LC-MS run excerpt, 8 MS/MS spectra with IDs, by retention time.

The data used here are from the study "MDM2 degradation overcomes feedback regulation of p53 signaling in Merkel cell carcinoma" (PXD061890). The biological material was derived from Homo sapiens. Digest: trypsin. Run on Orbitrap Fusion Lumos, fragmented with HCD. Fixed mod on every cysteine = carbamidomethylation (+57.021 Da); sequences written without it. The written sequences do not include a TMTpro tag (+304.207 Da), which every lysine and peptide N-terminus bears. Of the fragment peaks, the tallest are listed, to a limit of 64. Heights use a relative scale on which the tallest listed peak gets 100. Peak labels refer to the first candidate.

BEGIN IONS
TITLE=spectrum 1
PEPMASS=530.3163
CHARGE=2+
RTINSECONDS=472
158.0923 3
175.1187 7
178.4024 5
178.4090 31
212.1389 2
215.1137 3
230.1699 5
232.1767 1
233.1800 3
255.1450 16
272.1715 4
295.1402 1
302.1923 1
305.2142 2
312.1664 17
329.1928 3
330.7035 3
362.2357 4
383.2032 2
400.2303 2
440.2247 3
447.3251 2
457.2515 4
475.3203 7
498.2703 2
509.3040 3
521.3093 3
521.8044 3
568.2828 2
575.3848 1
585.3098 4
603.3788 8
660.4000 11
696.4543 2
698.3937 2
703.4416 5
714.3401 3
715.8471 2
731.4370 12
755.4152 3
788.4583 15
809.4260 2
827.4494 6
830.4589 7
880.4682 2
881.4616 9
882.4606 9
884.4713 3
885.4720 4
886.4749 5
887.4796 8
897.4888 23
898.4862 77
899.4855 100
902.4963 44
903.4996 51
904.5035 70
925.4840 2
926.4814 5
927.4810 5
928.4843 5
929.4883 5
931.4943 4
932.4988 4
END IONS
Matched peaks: 175.1187 = y1 +R; 272.1715 = y2 +P; 329.1928 = y3 +G; 400.2303 = y4 +A; 457.2515 = y5 +G; 585.3098 = y6 +Q; 698.3937 = y7 +L; 362.2357 = b1 +G; 475.3203 = b2 +L; 603.3788 = b3 +Q; 660.4000 = b4 +G; 731.4370 = b5 +A; 788.4583 = b6 +G; 158.0923 = y1-NH3; 255.1450 = y2-NH3; 312.1664 = y3-NH3; 383.2032 = y4-NH3; 440.2247 = y5-NH3; 568.2828 = y6-NH3; 447.3251 = a2; 575.3848 = a3; 703.4416 = a5; 521.3093 = precursor-H2O++; 521.8044 = precursor-NH3++; 305.2142 = tag ion
Best hit: GLQGAGPR
Chance of being right: 99%
Also possible: -
PTMs: only the fixed ones | Precursor error: +2.2 ppm | Matched intensity: 21% | Source protein: Neuronal pentraxin receptor (NPTXR, O95502) | Location: 168-175 | Measured neutral mass: 1058.618 Da

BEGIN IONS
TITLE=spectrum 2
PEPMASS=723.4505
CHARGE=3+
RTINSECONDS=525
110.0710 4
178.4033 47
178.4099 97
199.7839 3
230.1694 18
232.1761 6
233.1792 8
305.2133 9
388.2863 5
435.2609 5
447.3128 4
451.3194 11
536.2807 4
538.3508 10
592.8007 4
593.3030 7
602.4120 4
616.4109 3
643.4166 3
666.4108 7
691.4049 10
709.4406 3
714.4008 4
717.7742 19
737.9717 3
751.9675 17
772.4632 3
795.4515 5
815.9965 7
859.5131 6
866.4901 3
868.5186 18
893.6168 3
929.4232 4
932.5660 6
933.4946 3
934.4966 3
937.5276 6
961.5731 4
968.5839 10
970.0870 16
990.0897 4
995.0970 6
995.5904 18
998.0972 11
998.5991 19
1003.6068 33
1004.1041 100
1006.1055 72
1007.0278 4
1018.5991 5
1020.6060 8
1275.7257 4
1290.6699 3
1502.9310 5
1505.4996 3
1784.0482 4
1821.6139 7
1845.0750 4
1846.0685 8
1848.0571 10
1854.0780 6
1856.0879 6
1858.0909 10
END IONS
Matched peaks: 451.3194 = y1 +K; 538.3508 = y2 +S; 666.4108 = y3 +Q; 795.4515 = y4 +E; 866.4901 = y5 +A; 937.5276 = y6 +A; 1275.7257 = y9 +PQI; 893.6168 = b2 +KR; 447.3128 = b2++; 616.4109 = b5++ +PQI; 1502.9310 = b8 +AAE; 751.9675 = b8++; 815.9965 = b9++ +Q; 859.5131 = b10++ +S; 643.4166 = b6-NH3++; 717.7742 = precursor-NH3+++; 305.2133 = tag ion
Best hit: KRPQIAAEQSK
Chance of being right: 90%
Also possible: -
PTMs: only the fixed ones | Precursor error: +1.8 ppm | Matched intensity: 16% | Source protein: Synaptotagmin-like protein 2 (SYTL2, Q9HCH5) | Location: 79-89 | Measured neutral mass: 2167.330 Da

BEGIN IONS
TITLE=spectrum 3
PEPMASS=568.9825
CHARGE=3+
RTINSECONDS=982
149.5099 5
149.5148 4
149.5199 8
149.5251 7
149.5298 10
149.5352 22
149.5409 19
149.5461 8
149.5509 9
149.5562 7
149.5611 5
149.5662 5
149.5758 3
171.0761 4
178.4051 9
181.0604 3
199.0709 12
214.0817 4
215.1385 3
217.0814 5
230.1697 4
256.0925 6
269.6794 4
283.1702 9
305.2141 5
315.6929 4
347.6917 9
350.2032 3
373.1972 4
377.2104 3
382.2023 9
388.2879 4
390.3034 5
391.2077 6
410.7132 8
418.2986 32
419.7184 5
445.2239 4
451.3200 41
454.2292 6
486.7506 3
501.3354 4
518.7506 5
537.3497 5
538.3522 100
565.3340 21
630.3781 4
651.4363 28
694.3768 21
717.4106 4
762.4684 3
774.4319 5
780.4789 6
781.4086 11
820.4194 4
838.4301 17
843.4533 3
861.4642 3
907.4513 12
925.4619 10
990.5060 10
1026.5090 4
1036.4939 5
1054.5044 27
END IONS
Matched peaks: 451.3200 = y1 +K; 538.3522 = y2 +S; 269.6794 = y2++; 651.4363 = y3 +L; 780.4789 = y4 +E; 418.2986 = b1 +I; 565.3340 = b2 +M(+15.99); 694.3768 = b3 +E; 781.4086 = b4 +S; 838.4301 = b5 +G; 925.4619 = b6 +S; 1054.5044 = b7 +E; 762.4684 = y4-H2O; 501.3354 = b2-CH4SO; 630.3781 = b3-CH4SO; 717.4106 = b4-CH4SO; 774.4319 = b5-CH4SO; 820.4194 = b5-H2O; 861.4642 = b6-CH4SO; 907.4513 = b6-H2O; 990.5060 = b7-CH4SO; 1036.4939 = b7-H2O; 390.3034 = a1; 1026.5090 = a7; 199.0709 = int(ES-H2O); 217.0814 = int(ES); 305.2141 = tag ion
Best hit: IM(+15.99)ESGSELSK
Chance of being right: 99%
Also possible: -
PTMs: oxidation on M2 | Precursor error: -0.2 ppm | Matched intensity: 63% | Source protein: CCR4-NOT transcription complex subunit 9 (CNOT9, Q92600) | Location: 170-179 | Measured neutral mass: 1703.926 Da

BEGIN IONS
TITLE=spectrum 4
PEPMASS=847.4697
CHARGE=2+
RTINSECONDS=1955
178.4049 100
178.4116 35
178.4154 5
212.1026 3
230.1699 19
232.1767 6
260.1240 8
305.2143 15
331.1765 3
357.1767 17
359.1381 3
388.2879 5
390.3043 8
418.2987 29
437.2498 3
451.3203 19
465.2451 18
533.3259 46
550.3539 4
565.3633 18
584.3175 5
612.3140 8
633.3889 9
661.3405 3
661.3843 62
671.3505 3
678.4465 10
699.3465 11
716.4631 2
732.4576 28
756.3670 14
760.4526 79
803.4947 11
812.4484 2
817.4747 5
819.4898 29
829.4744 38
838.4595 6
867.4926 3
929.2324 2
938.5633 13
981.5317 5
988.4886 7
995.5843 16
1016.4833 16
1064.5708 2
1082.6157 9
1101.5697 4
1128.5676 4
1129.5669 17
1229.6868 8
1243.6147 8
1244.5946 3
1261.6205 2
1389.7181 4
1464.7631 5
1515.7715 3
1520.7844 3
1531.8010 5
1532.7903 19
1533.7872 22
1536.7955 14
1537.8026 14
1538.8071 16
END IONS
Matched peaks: 451.3203 = y1 +K; 565.3633 = y2 +N; 678.4465 = y3 +L; 938.5633 = y5 +PY; 995.5843 = y6 +G; 1082.6157 = y7 +S; 1229.6868 = y8 +F; 465.2451 = b1 +C; 612.3140 = b2 +F; 699.3465 = b3 +S; 756.3670 = b4 +G; 1016.4833 = b6 +PY; 1129.5669 = b7 +L; 1243.6147 = b8 +N; 437.2498 = a1; 584.3175 = a2; 671.3505 = a3; 988.4886 = a6; 1101.5697 = a7; 838.4595 = precursor-H2O++; 305.2143 = tag ion
Best hit: CFSGPYLNK
Chance of being right: 99%
Also possible: -
PTMs: only the fixed ones | Precursor error: +5.5 ppm | Matched intensity: 25% | Measured neutral mass: 1692.925 Da

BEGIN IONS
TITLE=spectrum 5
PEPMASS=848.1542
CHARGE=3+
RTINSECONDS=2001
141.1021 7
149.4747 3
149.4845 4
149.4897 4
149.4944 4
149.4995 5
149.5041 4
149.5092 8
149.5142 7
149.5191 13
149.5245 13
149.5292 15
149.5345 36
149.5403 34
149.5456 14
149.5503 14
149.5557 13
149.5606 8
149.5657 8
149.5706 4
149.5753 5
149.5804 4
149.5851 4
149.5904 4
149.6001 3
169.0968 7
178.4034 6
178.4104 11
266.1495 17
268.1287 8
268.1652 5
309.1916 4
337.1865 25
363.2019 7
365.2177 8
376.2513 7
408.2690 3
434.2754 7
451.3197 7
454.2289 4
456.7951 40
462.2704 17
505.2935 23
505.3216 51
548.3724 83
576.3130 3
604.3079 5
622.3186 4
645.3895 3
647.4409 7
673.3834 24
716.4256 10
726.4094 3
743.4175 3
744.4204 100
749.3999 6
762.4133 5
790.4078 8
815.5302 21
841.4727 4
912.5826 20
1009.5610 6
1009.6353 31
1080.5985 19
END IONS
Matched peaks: 451.3197 = y1 +K; 548.3724 = y2 +P; 647.4409 = y3 +V; 815.5302 = y5 +PA; 408.2690 = y5++; 912.5826 = y6 +P; 456.7951 = y6++; 1009.6353 = y7 +P; 505.3216 = y7++; 376.2513 = b1 +A; 505.2935 = b2 +E; 673.3834 = b4 +PA; 744.4204 = b5 +A; 841.4727 = b6 +P; 1009.5610 = b8 +PA; 1080.5985 = b9 +A; 726.4094 = b5-H2O; 645.3895 = a4; 716.4256 = a5; 141.1021 = int(PA-CO); 169.0968 = int(PA); 266.1495 = int(APP); 268.1652 = int(PAV); 337.1865 = int(PAAP); 363.2019 = int(PAPP); 365.2177 = int(PPAV); 454.2289 = int(PSTPA); 462.2704 = int(PPPAV)
Best hit: AEPAAPPAAPSTPAPPPAVPK
Chance of being right: 99%
Also possible: -
PTMs: only the fixed ones | Precursor error: -1.7 ppm | Matched intensity: 65% | Source protein: Protein PRRC2A (PRRC2A, P48634) | Location: 506-526 | Measured neutral mass: 2541.441 Da

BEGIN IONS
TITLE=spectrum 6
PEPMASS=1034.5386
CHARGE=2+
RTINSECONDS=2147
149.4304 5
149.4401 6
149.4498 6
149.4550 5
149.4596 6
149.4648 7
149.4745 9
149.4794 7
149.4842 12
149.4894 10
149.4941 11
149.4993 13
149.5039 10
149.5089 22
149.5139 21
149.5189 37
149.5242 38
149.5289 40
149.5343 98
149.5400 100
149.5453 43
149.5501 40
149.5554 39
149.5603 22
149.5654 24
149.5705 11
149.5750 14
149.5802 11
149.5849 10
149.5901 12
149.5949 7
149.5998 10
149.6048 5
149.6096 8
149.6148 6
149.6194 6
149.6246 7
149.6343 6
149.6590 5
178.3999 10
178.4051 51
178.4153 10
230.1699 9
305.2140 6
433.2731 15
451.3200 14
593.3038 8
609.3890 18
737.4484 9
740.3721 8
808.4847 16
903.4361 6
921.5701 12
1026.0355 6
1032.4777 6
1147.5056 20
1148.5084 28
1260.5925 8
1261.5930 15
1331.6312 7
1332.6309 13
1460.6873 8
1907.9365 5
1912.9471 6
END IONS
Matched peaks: 451.3200 = y1 +K; 609.3890 = y3 +GT; 737.4484 = y4 +Q; 808.4847 = y5 +A; 921.5701 = y6 +I; 433.2731 = b1 +Q; 593.3038 = b2 +C; 740.3721 = b3 +F; 903.4361 = b4 +Y; 1032.4777 = b5 +E; 1147.5056 = b6 +D; 1260.5925 = b7 +I; 1331.6312 = b8 +A; 305.2140 = tag ion; 1148.5084 = b6 isotope
Best hit: QCFYEDIAQGTK
Chance of being right: 90%
Also possible: -
PTMs: only the fixed ones | Precursor error: +1.7 ppm | Matched intensity: 17% | Measured neutral mass: 2067.063 Da

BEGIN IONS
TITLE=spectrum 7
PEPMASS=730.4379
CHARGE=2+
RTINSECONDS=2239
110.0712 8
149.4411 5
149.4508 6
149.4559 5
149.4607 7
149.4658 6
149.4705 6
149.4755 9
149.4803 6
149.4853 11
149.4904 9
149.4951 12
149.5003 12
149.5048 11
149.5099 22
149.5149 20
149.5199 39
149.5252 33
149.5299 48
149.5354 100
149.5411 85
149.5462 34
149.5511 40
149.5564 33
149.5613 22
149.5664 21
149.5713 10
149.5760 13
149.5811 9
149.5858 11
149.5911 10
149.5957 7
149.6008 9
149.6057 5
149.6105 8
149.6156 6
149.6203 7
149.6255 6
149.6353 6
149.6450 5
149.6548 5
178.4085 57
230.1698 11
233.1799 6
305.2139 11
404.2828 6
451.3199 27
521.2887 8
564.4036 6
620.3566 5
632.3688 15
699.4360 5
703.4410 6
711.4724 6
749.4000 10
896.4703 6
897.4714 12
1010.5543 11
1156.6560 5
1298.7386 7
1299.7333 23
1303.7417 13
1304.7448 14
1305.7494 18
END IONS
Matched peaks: 451.3199 = y1 +K; 564.4036 = y2 +L; 711.4724 = y3 +F; 521.2887 = b2 +SE; 620.3566 = b3 +V; 749.4000 = b4 +E; 896.4703 = b5 +F; 305.2139 = tag ion
Best hit: SEVEFLK
Chance of being right: 85%
Also possible: -
PTMs: only the fixed ones | Precursor error: +2.3 ppm | Matched intensity: 8% | Source protein: Transmembrane protein 39B (TMEM39B, Q9GZU3) | Location: 273-279 | Measured neutral mass: 1458.861 Da

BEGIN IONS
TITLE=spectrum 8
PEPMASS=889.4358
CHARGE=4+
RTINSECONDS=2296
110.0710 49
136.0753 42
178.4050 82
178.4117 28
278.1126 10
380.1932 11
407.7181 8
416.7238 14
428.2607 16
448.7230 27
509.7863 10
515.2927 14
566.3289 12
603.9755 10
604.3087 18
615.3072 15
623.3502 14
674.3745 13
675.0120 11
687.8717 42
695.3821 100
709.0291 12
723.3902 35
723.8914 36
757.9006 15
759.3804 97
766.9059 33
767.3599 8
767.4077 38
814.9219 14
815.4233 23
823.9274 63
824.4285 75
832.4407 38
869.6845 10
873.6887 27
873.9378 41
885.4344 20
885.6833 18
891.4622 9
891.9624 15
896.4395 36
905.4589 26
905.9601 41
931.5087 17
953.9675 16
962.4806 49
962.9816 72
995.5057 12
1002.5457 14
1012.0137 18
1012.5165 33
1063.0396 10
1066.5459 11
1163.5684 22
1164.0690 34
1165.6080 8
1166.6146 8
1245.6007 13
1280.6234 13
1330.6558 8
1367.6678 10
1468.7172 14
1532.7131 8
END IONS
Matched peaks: 428.2607 = y4; 515.2927 = y5 +S; 759.3804 = y7 +PM(+15.99); 380.1932 = y7++; 896.4395 = y8 +H; 448.7230 = y8++; 995.5057 = y9 +V; 1066.5459 = y10 +A; 615.3072 = y11++ +Y; 1532.7131 = y14 +TSD; 509.7863 = b6++; 566.3289 = b7++ +I; 623.3502 = b8++ +N; 687.8717 = b9++ +E; 723.3902 = b10++ +A; 766.9059 = b11++ +S; 823.9274 = b12++ +N; 905.4589 = b13++ +Y; 962.4806 = b14++ +N; 1012.0137 = b15++ +V; 1163.5684 = b18++ +TSD; 1280.6234 = b20++ +YA; 695.3821 = y7-CH4SO; 832.4407 = y8-CH4SO; 416.7238 = y8-CH4SO++; 931.5087 = y9-CH4SO; 1002.5457 = y10-CH4SO; 1165.6080 = y11-CH4SO; 1367.6678 = y13-CH4SO; 1468.7172 = y14-CH4SO; 757.9006 = b11-H2O++; 814.9219 = b12-H2O++; 953.9675 = b14-NH3++; 278.1126 = int(NY); 110.0710 = H immonium; 136.0753 = Y immonium; 723.8914 = b10++ isotope; 767.4077 = b11++ isotope; 815.4233 = b12-H2O++ isotope; 824.4285 = b12++ isotope; 905.9601 = b13++ isotope; 962.9816 = b14++ isotope; 1012.5165 = b15++ isotope; 1164.0690 = b18++ isotope; 1166.6146 = y11-CH4SO isotope
Best hit: ERPISMINEASNYNVTSDYAVHPM(+15.99)SPVGR
Chance of being right: 99%
Also possible: -
PTMs: oxidation on M24 | Precursor error: -3.2 ppm | Matched intensity: 78% | Source protein: Pleckstrin homology domain-containing family A member 5 (PLEKHA5, Q9HAU0) | Location: 116-144 | Measured neutral mass: 3553.714 Da